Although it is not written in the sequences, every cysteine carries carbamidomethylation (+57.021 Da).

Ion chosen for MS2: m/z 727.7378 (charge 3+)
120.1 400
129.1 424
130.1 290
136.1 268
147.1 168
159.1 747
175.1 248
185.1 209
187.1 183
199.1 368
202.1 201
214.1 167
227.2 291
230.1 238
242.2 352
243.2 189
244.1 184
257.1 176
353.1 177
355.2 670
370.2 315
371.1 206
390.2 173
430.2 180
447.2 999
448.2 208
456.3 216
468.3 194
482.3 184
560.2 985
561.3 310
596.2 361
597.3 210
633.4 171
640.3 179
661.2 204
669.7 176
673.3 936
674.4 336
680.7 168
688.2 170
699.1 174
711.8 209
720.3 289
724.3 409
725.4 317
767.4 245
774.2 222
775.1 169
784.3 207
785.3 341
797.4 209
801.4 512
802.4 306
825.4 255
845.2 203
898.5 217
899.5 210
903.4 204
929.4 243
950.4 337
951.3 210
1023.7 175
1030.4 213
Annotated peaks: 175.1 = y1 +R | 390.2 = y4 +SGA | 447.2 = y5 +G | 560.2 = y6 +I | 673.3 = y7 +I | 801.4 = y8 +Q | 929.4 = y9 +Q | 1030.4 = y10 +T | 680.7 = y14++ | 227.2 = b2 +II | 355.2 = b3 +Q | 468.3 = b4 +L | 596.2 = b5 +Q | 724.3 = b6 +Q | 199.1 = a2 | 784.3 = y8-NH3 or y16-H2O++ | 448.2 = y5 isotope | 561.3 = y6 isotope | 674.4 = y7 isotope | 802.4 = y8 isotope
Best candidate: IIQLQQPATGTTQQIIGSGAR (99%)
Chemical formula: C93H161N29O31
Calculated monoisotopic mass: 2180.1913 Da
Error: +0.1 ppm
Explained intensity: 44%
Bonds covered: 14 of 20

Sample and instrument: Species in the dataset: Drosophila melanogaster and Homo sapiens. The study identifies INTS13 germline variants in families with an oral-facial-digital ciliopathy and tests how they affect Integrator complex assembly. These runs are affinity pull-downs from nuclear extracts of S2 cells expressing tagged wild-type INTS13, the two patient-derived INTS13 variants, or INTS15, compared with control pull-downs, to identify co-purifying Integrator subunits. Sample details: strain: S2. Enzymatic digestion was performed using trypsin. The mass spectrometer was Orbitrap Fusion. Fragment masses are of low resolution, good to about 0.5 m/z.